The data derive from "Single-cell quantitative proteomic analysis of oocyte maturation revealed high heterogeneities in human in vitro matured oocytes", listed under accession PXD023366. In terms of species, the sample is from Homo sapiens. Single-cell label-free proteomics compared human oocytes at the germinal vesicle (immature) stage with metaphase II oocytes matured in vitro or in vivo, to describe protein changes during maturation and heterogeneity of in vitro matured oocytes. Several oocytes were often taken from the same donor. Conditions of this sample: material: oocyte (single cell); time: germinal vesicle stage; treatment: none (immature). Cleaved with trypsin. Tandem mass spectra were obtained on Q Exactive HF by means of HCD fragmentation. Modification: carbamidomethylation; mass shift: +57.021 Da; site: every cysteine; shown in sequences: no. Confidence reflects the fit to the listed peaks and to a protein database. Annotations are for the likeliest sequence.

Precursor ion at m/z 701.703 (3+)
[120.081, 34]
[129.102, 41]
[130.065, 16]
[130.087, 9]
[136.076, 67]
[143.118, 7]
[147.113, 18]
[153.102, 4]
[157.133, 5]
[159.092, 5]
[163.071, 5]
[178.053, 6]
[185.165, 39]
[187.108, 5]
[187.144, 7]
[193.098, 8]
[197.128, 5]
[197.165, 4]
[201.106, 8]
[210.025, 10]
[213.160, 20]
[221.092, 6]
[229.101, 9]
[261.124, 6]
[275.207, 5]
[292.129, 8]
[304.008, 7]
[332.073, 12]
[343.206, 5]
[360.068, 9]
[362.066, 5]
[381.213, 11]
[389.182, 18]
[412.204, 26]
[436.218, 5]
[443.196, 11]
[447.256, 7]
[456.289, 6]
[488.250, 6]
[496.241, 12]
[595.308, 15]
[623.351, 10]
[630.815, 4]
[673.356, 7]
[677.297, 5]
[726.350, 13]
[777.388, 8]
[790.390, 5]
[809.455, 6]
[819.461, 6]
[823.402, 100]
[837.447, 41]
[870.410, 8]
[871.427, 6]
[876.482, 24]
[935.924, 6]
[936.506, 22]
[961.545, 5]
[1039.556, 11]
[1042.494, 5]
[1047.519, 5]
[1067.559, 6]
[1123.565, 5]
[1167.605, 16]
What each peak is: 147.113 (y1); 381.213 (y3); 496.241 (y4); 595.308 (y5); 726.350 (y6); 823.402 (y7); 412.204 (y7 2+); 819.461 (b7); 876.482 (b8); 1039.556 (b9); 1167.605 (b10); 129.102 (y1-H2O); 130.087 (y1-NH3); 1047.519 (y9-NH3); 193.098 (internal GY-CO); 201.106 (internal PM-CO); 221.092 (internal GY); 229.101 (internal PM); 292.129 (internal YQ); 443.196 (internal PMVD); 677.297 (internal PMVDSF); 120.081 (imm. F); 136.076 (imm. Y)
ID: KILETSFGYQLPMVDSFK
Assignment confidence: 0.99
Modified residues: none
Formula: C98H151N21O28S
Bond coverage: 10 of 17
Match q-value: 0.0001
Source protein: NACHT, LRR and PYD domains-containing protein 11 (NLRP11, P59045)
Location: 505-522
Protein's organism: Homo sapiens